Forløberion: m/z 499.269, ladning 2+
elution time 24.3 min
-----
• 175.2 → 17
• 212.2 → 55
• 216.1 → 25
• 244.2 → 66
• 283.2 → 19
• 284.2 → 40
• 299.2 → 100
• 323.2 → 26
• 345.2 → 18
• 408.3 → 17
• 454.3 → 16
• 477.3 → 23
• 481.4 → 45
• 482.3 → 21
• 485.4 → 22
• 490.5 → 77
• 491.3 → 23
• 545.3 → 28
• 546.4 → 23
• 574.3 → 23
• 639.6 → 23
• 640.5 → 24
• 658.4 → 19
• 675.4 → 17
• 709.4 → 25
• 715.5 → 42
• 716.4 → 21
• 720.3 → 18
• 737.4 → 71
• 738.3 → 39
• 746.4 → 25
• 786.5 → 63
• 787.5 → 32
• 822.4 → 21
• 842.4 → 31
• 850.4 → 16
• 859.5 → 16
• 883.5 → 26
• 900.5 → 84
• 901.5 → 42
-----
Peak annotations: 212.2 (b2), 244.2 (y2), 283.2 (b3), 323.2 (b4-NH3), 345.2 (y3), 490.5 (p-H2O++), 545.3 (y5), 658.4 (y6), 715.5 (y7), 716.4 (y7 isotope), 737.4 (b8-NH3), 738.3 (b8-NH3 isotope), 786.5 (y8), 787.5 (y8 isotope), 883.5 (y9-NH3), 900.5 (y9), 901.5 (y9 isotope)
Possible identities:
1) PNAGLEATPK: confident, 99%
Matched intensity: 54%
Backbone bonds with an ion: 7 of 9
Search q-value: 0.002
Precursor neutral mass: 996.523 Da
Residues whose order the peaks leave open: E6-A7, P9-K10

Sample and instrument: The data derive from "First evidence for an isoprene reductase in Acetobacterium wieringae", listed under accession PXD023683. Recorded for this sample: organism: enrichment culture (Acetobacterium wieringae and Comamonas sp.); material: cells; medium: H2/bicarbonate minimal medium; treatment: isoprene; time: 10 days. For digestion, trypsin was used. Data were collected with HCD fragmentation on Orbitrap Fusion Lumos. Low-resolution MS/MS; allow 0.5 m/z on fragment masses.